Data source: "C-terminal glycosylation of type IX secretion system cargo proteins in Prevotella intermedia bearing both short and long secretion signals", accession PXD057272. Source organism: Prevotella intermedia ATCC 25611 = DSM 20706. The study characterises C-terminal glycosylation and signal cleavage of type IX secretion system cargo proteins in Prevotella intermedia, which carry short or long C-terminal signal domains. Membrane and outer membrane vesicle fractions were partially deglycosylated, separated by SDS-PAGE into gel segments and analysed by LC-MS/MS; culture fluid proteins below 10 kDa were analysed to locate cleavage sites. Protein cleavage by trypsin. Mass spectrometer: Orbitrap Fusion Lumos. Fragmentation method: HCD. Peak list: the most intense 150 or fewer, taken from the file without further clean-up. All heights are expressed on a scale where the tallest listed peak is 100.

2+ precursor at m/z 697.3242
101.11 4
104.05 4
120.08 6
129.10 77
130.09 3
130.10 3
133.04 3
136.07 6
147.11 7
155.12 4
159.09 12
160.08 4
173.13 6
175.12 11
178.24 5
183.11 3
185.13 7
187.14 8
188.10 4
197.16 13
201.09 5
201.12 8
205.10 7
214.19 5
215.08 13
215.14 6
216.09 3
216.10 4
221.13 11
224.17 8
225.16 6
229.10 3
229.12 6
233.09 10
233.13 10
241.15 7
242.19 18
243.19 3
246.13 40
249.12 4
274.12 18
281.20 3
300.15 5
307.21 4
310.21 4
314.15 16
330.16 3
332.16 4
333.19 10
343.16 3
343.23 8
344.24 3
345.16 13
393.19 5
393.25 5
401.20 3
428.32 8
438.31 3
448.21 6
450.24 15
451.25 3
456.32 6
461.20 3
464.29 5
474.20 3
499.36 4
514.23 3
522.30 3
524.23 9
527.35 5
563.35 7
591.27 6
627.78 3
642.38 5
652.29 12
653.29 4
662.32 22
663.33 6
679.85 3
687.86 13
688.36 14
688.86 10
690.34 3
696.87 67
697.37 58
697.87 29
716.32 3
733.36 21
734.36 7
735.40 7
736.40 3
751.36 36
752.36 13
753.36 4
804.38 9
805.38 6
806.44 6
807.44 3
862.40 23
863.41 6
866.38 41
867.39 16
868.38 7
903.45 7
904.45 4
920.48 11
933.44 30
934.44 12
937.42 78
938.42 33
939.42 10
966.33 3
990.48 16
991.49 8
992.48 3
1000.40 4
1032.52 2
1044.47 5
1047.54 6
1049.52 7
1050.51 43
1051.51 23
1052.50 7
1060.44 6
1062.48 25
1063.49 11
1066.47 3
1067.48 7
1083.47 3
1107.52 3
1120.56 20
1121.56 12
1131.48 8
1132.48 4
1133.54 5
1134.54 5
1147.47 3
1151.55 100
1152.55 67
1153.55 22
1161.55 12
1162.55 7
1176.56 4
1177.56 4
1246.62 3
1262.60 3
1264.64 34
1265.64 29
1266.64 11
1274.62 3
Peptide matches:
#1 MTVEAEAPDFGAR - 99%
Formula: C59H92N16O21S | Calculated monoisotopic mass: 1392.6344 Da | Bonds covered: 9 of 12 | Precursor neutral mass: 1392.634 Da | Residues the ladder does not order: P8-D9, F10-A12
Peak identities: 933.44 y9, 1062.48 y10, 862.40 y8, 662.32 y6, 733.36 y7, 314.15 b3-H2O, 450.24 y4, 215.08 b2-H2O, 1161.55 y11, 934.44 y9 13C, 175.12 y1, 1063.49 y10 13C, 233.09 b2, 205.10 a2, 1162.55 y11 13C, 734.36 y7 13C, 663.33 y6 13C, 863.41 y8 13C, 120.08 imm(F), 1044.47 y10-H2O, 104.05 imm(M), 332.16 b3, 451.25 y4 13C, 514.23 b5-H2O, 216.09 b2-H2O 13C, 1262.60 y12, 461.20 b4
Probable second peptide in the scan: KLTLADVQMSMR/2 at m/z 696.87, with 242.19 b2, 343.23 b3, 393.19 y3, 456.32 b4, 524.23 y4, 527.35 b5, 642.38 b6, 652.29 y5, 751.36 y6, 866.38 y7, 937.42 y8, 1050.51 y9, 1151.55 y10, 1264.64 y11